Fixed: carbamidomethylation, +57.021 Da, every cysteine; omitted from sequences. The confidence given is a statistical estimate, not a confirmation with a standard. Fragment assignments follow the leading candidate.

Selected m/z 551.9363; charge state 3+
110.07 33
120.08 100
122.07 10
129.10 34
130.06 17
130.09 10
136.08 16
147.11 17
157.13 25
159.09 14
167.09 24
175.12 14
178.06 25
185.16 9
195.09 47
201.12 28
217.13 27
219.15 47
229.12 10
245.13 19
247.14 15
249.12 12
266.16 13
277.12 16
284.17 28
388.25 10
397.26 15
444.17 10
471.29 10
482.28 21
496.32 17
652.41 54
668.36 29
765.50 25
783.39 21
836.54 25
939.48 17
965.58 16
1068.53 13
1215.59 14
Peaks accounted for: imm(H) (110.07) | imm(F) (120.08) | imm(W) (159.09) | a2 (167.09) | y1 (175.12) | b2 (195.09) | y4 (482.28) | y5 (668.36) | y6 (783.39) | y8 (939.48) | y9 (1068.53) | y10 (1215.59)
Best candidate: GHPFFEGVDWGHIR, probability 99%
Molecular formula: C78H104N22O19
Share of listed intensity explained: 38%
Backbone bonds with an ion: 8 of 13
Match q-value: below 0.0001
Protein's organism: Mus musculus
Observed mass: 1652.787 Da
Likely co-fragmented peptide: VFEANEEALGVVLHK/3 at m/z 552.30, with y1 (147.11) | b2 (247.14) | y2 (284.17) | y3 (397.26) | y4 (496.32) | y6 (652.41) | y7 (765.50) | y8 (836.54) | y9 (965.58)

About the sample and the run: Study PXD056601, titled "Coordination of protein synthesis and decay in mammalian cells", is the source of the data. The sample comes from Mus musculus. Cleaved with trypsin. MS2 spectra: HCD, acquired on Orbitrap Exploris 480.